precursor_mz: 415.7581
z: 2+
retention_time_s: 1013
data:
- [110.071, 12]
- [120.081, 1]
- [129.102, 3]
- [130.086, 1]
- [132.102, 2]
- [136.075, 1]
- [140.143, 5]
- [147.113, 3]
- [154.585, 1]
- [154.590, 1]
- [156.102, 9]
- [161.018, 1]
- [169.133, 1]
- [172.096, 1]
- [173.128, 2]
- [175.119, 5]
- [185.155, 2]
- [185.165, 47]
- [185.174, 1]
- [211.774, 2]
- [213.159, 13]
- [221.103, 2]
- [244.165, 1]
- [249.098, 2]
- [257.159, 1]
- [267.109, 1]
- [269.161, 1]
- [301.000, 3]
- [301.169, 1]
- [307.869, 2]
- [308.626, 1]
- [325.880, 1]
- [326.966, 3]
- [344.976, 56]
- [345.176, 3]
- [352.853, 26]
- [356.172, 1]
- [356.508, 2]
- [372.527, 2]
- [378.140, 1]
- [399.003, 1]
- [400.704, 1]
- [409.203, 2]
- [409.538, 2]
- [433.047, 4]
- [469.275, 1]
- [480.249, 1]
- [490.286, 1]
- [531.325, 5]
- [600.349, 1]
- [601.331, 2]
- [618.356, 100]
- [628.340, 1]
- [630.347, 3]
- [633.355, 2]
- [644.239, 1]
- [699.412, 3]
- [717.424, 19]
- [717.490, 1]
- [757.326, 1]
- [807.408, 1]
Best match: IVSGK(+72.02)VR (prob. 0.90)
Explained intensity: 53%
Backbone bonds with an ion: 4 of 6
Order not shown by the fragments: G4-V6
Assigned peaks:
* 175.119 = y(1)
* 531.325 = y(4)
* 618.356 = y(5)
* 717.424 = y(6)
* 213.159 = b(2)
* 257.159 = y(2)-NH3
* 600.349 = y(5)-H2O
* 601.331 = y(5)-NH3
* 301.169 = y(5)-NH3²⁺
* 699.412 = y(6)-H2O
* 185.165 = a(2)
* 345.176 = int. SGK(+72.02)

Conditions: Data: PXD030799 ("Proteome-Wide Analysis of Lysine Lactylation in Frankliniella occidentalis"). Sampled organism(s): Frankliniella sp. BIOUG14947-G11. Recorded for this sample: material: whole insect; extract: anti-lactyllysine immunoaffinity enrichment. Protein digestion was performed with trypsin. MS instrument: Q Exactive HF | fragmentation: HCD.